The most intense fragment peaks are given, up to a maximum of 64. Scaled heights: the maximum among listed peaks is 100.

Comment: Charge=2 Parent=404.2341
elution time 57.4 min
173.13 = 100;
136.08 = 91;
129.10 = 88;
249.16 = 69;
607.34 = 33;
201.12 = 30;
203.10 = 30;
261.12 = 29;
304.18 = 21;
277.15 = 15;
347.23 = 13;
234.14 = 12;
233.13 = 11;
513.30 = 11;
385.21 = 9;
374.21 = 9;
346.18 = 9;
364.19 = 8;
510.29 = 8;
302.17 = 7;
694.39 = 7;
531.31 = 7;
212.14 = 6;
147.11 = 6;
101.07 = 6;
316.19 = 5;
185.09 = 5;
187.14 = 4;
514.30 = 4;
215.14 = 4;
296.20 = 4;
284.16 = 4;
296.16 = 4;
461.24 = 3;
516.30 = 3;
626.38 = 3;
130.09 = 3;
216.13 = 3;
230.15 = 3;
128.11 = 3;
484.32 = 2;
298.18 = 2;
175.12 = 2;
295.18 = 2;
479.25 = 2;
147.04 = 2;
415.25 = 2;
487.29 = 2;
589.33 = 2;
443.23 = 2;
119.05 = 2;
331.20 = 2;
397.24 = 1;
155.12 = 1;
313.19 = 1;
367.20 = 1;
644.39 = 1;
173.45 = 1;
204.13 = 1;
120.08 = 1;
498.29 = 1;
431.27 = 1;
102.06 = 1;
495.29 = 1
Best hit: TVPYISK - 0.95
Modified residues: none; Formula: C38H62N8O11; Monoisotopic mass: 806.4538 Da; Bonds covered: 5 of 6; Residues the ladder does not order: T1-V2
Matched peaks:
y(1)-H2O 129.10
y(1)-NH3 130.09
immonium Y 136.08
y(1) 147.11
a(2) 173.13
b(2) 201.12
y(2)-H2O 216.13
internal-PY-CO 233.13
y(2) 234.14
internal-YI-CO 249.16
internal-PY 261.12
internal-YI 277.15
b(3) 298.18
y(5)²⁺ 304.18
internal-YIS-H2O 346.18
y(3) 347.23
internal-YIS 364.19
internal-PYI 374.21
b(4)-H2O 443.23
b(4) 461.24
y(4) 510.29
y(5)-H2O 589.33
y(5) 607.34

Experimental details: Conditions of this sample: material: cell lysate; treatment: vehicle (DMSO); time: 4 h. The protease used was trypsin. Instrument: Orbitrap Fusion.